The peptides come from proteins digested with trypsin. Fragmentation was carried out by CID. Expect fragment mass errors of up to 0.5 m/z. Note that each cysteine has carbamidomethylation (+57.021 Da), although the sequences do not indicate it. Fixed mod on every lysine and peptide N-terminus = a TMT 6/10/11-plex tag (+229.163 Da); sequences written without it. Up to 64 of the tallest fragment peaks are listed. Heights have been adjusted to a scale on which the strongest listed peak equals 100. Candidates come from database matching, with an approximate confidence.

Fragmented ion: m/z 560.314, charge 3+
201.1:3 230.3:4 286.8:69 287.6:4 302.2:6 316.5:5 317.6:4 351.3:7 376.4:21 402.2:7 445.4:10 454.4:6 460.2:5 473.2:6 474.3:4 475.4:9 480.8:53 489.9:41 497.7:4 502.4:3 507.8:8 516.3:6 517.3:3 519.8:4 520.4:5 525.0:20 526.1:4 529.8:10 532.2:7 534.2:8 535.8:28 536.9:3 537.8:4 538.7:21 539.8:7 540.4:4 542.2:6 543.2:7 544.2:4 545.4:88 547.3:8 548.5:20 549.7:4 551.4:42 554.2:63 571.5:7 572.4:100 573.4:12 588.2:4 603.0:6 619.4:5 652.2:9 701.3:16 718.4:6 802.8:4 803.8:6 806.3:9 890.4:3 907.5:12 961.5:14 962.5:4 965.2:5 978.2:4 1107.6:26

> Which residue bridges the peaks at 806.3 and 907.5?
The interval measures 101.2 and matches threonine (T), residue mass 101.0.

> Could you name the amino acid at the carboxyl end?
K, lysine.

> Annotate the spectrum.
y1 +K 376.4; y2 +V 475.4; y3 +P 572.4; y3^2+ 286.8; y4 +E 701.3; y8^2+ 516.3; b2 +ET 460.2; b6 806.3; b7 +T 907.5; b7^2+ 454.4; b8^2+ +A 489.9; b9 +E 1107.6; b9^2+ 554.2; b10^2+ +P 603.0; b7-18^2+ 445.4; b8-18^2+ 480.8; b9-18^2+ 545.4; y8-17^2+ or y8-18^2+ 507.8; y3 13C 573.4

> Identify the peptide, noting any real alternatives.
ETTSGTTAEPVK (confidence 0.99)

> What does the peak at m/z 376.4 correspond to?
Ion y1 is the peak at m/z 376.4: the last residue (K), charge 1+.

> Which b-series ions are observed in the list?
b2, b6, b7, b8, b9 and b10.

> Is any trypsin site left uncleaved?
Count: 0.